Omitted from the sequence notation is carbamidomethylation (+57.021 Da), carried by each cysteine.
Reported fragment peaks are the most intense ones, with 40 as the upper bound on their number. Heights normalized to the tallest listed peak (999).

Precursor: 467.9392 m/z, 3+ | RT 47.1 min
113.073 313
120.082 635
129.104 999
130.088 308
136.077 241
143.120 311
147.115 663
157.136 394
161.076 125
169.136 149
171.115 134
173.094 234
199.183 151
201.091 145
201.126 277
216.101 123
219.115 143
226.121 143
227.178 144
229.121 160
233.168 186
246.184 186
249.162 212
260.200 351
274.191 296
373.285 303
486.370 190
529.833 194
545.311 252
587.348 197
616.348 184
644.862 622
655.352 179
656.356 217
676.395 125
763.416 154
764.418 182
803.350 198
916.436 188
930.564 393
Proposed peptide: IDDKSEDIILLK 99%
Elemental formula: C62H108N14O22
Precursor mass error: +13.9 ppm
Explained intensity: 48%
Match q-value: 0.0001
Protein match: HD domain-containing protein (RAK27_15590, A0AAW9JWT6)
Organism: Carnobacterium maltaromaticum
Order not shown by the fragments: S5-D7
Ion assignments: 129.104 -> y1-18, 147.115 -> y1, 644.862 -> y11^2+, 930.564 -> y8, 260.200 -> y2, 130.088 -> y1-17, 373.285 -> y3, 201.126 -> a2, 803.350 -> b7, 587.348 -> y10^2+, 529.833 -> y9^2+, 486.370 -> y4, 916.436 -> b8, 229.121 -> b2

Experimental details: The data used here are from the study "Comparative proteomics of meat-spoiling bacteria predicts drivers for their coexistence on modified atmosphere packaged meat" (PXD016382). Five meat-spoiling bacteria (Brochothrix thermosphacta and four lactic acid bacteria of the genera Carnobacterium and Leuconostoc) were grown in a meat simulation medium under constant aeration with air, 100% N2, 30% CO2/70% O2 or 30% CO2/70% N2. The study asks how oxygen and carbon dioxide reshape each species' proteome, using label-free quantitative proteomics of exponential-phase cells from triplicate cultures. Proteins were cut into peptides with trypsin. Data were collected with HCD fragmentation on Q Exactive HF-X.